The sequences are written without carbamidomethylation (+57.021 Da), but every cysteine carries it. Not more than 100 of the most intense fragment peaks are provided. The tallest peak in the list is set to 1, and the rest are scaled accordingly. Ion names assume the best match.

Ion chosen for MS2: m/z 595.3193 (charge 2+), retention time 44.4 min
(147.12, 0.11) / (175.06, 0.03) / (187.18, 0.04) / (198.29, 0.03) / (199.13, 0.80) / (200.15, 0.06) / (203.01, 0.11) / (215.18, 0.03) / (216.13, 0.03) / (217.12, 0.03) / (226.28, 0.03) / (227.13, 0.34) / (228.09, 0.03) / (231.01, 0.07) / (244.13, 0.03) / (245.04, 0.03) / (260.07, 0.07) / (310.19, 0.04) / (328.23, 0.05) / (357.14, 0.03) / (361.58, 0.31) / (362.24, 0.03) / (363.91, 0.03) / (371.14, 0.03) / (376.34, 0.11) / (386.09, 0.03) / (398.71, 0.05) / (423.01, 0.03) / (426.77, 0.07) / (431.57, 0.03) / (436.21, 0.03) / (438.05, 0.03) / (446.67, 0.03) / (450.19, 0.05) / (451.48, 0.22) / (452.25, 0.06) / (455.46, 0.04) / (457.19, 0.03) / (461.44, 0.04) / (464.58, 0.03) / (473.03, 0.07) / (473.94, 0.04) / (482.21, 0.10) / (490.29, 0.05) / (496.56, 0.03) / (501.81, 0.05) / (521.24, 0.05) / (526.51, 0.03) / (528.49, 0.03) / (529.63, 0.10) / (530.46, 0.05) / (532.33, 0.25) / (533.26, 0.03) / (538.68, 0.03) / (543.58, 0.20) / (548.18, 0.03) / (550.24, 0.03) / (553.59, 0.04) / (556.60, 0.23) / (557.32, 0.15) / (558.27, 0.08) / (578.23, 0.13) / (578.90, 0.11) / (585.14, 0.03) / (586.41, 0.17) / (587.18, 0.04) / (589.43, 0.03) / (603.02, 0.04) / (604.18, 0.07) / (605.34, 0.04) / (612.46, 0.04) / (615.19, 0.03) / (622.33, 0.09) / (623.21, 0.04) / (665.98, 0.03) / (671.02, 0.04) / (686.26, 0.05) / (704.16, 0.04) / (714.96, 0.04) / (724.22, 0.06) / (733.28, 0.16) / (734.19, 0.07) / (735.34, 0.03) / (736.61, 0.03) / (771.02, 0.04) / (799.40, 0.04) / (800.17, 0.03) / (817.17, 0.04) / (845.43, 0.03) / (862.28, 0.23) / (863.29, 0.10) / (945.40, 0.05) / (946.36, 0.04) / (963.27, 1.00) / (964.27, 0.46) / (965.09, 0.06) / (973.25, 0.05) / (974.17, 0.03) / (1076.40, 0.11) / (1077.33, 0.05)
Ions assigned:
963.27  y8
199.13  a2
964.27  y8 iso1
227.13  b2
862.28  y7
733.28  y6
147.12  y1
1076.40  y9
863.29  y7 iso1
482.21  y8^2
734.19  y6 iso1
260.07  y2
604.18  y5
328.23  b3
945.40  y8-18
1077.33  y9 iso1
490.29  y4
310.19  b3-18
371.14  y3-18
457.19  b4
Peptide: LLTEENTEIK (99%)
Mods: none | Formula: C51H88N12O20 | Error: +0.2 ppm | Explained intensity: 45% | Bond coverage: 8 of 9 | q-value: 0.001 | Taxon: Filifactor alocis | Residues whose order the peaks leave open: T7-E8

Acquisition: Sample from Filifactor alocis. Conditions of this sample: material: cells; medium: fastidious anaerobe agar; time: 3 days; extract: tryptic digest (PreOmics iST). Protein digestion was performed with trypsin. Peptides were fragmented with HCD and the spectra were recorded on Orbitrap Fusion. Expect fragment mass errors of up to 0.5 m/z.